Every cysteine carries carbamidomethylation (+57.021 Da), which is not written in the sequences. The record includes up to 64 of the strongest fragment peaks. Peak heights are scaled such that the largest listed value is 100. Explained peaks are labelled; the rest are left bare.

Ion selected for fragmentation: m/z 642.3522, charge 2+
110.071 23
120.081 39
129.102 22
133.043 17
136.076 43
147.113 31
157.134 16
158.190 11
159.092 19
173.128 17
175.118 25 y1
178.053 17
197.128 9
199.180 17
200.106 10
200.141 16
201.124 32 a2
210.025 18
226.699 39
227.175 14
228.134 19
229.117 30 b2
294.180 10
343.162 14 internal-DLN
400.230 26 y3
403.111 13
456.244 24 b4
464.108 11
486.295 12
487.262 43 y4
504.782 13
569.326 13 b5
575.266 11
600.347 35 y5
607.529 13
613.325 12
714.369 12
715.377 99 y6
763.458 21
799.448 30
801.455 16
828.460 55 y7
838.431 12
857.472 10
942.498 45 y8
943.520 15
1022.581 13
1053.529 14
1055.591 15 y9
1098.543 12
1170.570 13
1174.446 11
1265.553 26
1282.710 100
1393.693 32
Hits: {"IDLNLDISPQR": 0.99}
Modified residues: none | Formula: C55H94N16O19 | Matched intensity: 35% | From protein: Dual specificity mitogen-activated protein kinase kinase 7 (MAP2K7, O14733) | Position in protein: 28-38 | Organism: Homo sapiens | Residues the ladder does not order: I1-D2, P9-Q10

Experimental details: The origin of the sample is Homo sapiens. Conditions of this sample: material: cell lysate immunoprecipitate; genotype: USP20-Flag overexpression; treatment: anti-Flag (USP20-Flag) pull-down. The digesting enzyme was trypsin. Instrument used: Orbitrap Exploris 480. Fragment m/z values are singly charged equivalents where a charge could be assigned, and as recorded otherwise.